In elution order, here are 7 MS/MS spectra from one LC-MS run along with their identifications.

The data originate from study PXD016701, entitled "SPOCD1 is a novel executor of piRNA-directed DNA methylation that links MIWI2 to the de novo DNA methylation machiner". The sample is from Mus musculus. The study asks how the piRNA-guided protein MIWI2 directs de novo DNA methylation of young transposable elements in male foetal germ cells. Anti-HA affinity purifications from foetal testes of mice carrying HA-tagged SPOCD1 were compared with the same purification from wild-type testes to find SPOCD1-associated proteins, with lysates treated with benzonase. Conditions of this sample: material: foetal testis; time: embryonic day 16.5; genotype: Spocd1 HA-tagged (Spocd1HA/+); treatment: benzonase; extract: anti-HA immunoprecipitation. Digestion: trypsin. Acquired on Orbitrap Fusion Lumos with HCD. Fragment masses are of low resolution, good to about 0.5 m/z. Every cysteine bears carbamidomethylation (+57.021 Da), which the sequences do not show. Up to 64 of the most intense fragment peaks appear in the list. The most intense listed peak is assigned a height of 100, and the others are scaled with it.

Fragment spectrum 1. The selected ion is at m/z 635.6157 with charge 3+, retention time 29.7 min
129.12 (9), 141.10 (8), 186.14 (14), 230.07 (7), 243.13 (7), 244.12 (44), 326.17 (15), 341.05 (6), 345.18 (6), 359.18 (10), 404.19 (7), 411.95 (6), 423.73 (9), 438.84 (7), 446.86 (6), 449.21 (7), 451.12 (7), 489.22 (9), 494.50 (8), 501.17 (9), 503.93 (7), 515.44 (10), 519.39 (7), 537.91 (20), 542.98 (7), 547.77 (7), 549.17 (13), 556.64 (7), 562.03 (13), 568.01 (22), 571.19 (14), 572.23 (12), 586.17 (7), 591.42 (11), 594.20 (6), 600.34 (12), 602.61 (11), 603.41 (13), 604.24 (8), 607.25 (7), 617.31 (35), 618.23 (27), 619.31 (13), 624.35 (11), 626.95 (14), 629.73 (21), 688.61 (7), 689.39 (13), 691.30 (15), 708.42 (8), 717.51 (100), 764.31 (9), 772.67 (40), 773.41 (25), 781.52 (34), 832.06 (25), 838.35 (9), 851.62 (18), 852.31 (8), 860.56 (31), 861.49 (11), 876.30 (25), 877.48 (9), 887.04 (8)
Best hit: GGAGTQGGDEAQGQGDDRTK (99%)
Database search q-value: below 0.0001
Matched peaks:
y1-H2O	129.12
b3	186.14
y2-H2O	230.07
b4	243.13
b5-H2O	326.17
y3	404.19
y8++	438.84
b11++	451.12
y4-H2O or a7	501.17
y4	519.39
b8	586.17
y11++	602.61
prec-H2O+++	629.73
y6	691.30
y14++	717.51
y15++	781.52
y16++	832.06
y17++	860.56
y8	876.30
y8 13C	877.48
y18-H2O++	887.04

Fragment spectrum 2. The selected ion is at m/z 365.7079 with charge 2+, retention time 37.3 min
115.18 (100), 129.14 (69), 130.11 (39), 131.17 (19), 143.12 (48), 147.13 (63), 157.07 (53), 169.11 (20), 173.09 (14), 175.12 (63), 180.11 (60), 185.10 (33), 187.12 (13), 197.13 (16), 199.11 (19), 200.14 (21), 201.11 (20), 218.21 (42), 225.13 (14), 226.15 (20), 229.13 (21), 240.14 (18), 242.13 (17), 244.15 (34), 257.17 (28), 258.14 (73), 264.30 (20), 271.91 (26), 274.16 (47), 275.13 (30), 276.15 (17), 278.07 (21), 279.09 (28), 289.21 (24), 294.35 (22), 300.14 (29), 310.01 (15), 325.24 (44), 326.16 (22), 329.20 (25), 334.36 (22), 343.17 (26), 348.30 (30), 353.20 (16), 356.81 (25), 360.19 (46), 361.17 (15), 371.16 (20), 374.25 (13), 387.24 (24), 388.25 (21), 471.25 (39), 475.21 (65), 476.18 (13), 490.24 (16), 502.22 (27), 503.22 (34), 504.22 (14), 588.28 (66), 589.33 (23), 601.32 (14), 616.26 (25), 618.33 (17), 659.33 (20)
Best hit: AALDAAAK (99%)
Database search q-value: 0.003
Matched peaks:
a2	115.18
y1-H2O	129.14
b2	143.12
y1	147.13
y2-H2O	200.14
y2	218.21
y3	289.21
y4-NH3 or a4	343.17
b4-H2O	353.20
prec-H2O++	356.81
y4	360.19
y4 13C	361.17
b4	371.16
y5	475.21
y5 13C	476.18
y6	588.28
y6 13C	589.33
y7	659.33

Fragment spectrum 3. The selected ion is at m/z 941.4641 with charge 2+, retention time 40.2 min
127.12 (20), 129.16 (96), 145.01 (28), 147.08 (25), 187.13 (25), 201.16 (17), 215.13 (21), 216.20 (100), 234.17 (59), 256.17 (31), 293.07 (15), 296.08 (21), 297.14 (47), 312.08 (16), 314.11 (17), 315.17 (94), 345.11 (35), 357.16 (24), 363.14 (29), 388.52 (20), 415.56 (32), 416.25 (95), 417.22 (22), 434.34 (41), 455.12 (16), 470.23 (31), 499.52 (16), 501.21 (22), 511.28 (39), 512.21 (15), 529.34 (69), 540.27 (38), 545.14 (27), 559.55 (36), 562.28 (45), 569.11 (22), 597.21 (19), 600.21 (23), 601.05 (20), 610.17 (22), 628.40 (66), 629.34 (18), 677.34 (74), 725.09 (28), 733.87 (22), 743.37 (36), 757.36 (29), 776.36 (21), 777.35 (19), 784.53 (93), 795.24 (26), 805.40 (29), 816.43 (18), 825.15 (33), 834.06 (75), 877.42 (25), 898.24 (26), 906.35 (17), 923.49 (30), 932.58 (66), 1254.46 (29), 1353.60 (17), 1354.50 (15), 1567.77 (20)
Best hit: SKVTLVDSSCKDQAESK (99%)
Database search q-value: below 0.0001
Matched peaks:
y1-H2O	129.16
y1	147.08
b2	216.20
y2	234.17
b3-H2O	297.14
b3	315.17
y3	363.14
b4	416.25
y4	434.34
b5-H2O	511.28
b5	529.34
y5	562.28
b6	628.40
b6 13C	629.34
y6	677.34
b13++ or y13-H2O++	725.09
y13++	733.87
b7	743.37
y14++	784.53
y7	805.40
b15++ or y15-H2O++	825.15
y15++	834.06
y16++	898.24
prec-H2O++	932.58
y11	1254.46
y12	1353.60
y12 13C	1354.50
y14	1567.77

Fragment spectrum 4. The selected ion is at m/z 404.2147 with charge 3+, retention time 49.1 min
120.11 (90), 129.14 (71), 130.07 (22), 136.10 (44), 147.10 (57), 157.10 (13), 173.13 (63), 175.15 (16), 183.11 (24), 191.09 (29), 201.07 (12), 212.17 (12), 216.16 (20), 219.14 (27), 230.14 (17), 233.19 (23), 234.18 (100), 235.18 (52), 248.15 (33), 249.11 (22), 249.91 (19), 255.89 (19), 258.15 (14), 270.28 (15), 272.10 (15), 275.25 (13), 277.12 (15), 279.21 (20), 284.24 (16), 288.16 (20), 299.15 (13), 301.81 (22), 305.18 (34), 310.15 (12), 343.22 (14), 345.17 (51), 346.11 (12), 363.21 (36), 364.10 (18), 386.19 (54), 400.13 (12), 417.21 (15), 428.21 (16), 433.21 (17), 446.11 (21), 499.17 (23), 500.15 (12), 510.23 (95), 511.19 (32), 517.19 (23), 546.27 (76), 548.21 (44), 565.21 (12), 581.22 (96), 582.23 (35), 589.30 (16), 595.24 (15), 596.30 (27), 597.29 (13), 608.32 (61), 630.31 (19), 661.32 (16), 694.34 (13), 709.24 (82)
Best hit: VKDSSLAFESK (99%)
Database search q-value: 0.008
Matched peaks:
F immonium	120.11
y1	147.10
y2	234.18
b3	343.22
y3	363.21
y4	510.23
y4 13C	511.19
b5	517.19
y5	581.22
y5 13C	582.23
b6	630.31
y6	694.34

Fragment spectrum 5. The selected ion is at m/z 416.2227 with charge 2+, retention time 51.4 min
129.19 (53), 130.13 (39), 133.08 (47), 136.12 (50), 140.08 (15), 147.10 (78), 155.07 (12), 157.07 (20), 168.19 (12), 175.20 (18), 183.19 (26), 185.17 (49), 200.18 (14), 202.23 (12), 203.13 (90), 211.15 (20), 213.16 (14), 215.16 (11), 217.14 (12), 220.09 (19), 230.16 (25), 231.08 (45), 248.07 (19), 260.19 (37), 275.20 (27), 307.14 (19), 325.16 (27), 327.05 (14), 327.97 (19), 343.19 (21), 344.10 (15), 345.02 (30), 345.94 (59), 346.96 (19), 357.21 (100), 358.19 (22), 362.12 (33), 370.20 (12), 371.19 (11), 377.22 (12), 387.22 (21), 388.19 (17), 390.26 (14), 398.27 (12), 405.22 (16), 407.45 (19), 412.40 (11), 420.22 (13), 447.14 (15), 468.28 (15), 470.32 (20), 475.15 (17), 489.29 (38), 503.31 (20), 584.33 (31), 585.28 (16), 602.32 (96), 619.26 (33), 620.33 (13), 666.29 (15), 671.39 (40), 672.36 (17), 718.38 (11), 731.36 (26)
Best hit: CSNLPLK (99%)
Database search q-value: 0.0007
Matched peaks:
y1-H2O	129.19
a1	133.08
y1	147.10
a2	220.09
b2	248.07
y2	260.19
y3	357.21
y3 13C	358.19
b3	362.12
prec-H2O++	407.45
y4	470.32
b4	475.15
y5	584.33
y5 13C	585.28
y6	671.39
y6 13C	672.36

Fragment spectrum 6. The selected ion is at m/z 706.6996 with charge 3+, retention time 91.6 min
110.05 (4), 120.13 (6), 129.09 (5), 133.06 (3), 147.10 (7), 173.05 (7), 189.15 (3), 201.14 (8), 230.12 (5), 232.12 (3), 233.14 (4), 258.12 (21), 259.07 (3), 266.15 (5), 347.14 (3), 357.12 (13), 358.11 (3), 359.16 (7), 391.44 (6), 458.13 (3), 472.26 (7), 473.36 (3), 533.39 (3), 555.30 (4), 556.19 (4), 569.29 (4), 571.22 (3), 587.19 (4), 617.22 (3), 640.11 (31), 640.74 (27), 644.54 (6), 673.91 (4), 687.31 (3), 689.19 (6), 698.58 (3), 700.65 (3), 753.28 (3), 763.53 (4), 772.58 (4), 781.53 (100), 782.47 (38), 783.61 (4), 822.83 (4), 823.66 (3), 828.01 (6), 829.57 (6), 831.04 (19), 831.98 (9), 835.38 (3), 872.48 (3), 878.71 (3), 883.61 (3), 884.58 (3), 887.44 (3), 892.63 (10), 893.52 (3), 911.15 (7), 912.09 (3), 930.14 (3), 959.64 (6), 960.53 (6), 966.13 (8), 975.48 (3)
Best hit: VTPCVPCSLEGHPLVLPSR (90%)
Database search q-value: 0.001
Matched peaks:
H immonium	110.05
b2	201.14
y3	359.16
b4	458.13
y4	472.26
y5	571.22
y17+++	640.11
y7-H2O	763.53
y7	781.53
y7 13C	782.47
y15++	831.04
y16++	911.15
y17++	959.64
y9	975.48

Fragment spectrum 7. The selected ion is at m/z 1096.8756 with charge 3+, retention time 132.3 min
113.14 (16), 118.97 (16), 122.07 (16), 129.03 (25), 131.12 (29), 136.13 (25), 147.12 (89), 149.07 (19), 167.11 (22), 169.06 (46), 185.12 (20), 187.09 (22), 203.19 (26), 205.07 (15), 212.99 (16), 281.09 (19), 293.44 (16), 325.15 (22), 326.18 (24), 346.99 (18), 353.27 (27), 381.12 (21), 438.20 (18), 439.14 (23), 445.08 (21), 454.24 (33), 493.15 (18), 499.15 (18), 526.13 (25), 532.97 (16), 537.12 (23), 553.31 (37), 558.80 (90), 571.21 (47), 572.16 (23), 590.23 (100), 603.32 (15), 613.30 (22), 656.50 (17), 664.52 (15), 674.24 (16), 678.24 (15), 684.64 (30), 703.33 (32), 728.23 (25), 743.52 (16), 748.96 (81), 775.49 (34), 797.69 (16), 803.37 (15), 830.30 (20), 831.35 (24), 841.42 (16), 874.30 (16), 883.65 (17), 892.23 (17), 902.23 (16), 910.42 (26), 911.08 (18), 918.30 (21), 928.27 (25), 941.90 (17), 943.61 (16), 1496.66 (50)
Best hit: ETIAGVMPDLLSSDLSYPSPVPTSQLPSACR (90%)
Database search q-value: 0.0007
Matched peaks:
Y immonium	136.13
b2-H2O	212.99
b3-H2O	326.18
b5-H2O	454.24
y4	493.15
b6-H2O	553.31
y10++	558.80
b6	571.21
y5	590.23
y6	703.33
y14++	748.96
y15++	830.30
y7	831.35
y16++	874.30
y8	918.30
y14	1496.66